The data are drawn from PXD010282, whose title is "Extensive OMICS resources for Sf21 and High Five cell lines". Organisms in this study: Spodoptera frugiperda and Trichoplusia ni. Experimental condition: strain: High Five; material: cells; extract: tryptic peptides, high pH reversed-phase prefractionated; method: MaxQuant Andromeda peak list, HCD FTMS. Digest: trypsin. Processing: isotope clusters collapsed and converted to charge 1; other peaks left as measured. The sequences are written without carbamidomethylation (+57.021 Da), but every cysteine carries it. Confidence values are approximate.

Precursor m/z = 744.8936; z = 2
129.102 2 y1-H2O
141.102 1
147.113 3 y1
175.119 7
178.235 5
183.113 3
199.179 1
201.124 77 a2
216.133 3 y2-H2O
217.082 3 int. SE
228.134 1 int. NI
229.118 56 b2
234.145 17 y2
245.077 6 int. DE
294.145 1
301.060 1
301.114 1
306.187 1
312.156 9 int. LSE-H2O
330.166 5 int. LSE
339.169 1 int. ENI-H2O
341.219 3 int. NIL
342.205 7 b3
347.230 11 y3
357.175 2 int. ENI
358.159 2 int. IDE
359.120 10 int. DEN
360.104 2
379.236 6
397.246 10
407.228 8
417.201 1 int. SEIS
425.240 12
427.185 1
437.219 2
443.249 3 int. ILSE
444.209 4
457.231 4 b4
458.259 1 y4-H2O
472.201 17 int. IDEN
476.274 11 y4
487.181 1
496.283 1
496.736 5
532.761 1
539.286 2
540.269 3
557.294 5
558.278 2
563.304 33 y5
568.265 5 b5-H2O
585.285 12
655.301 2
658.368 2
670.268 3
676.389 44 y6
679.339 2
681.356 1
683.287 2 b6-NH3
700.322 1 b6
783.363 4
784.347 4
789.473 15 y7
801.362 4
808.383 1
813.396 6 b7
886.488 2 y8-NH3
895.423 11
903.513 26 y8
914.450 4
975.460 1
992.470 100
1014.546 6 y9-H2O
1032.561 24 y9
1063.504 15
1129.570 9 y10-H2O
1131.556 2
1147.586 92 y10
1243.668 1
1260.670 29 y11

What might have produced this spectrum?
DLIDENILSEISK - fairly confident, 85% or DLLDENILSEISK - doubtful, 10%
The I/L forms fit the peaks equally well.

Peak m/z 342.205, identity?
The ion b3 accounts for m/z 342.205: the first 3 residues (DLI), charge 1+.

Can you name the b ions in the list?
b2, b3, b4, b6 and b7.

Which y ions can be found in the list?
y1, y2, y3, y4, y5, y6, y7, y8, y9, y10 and y11.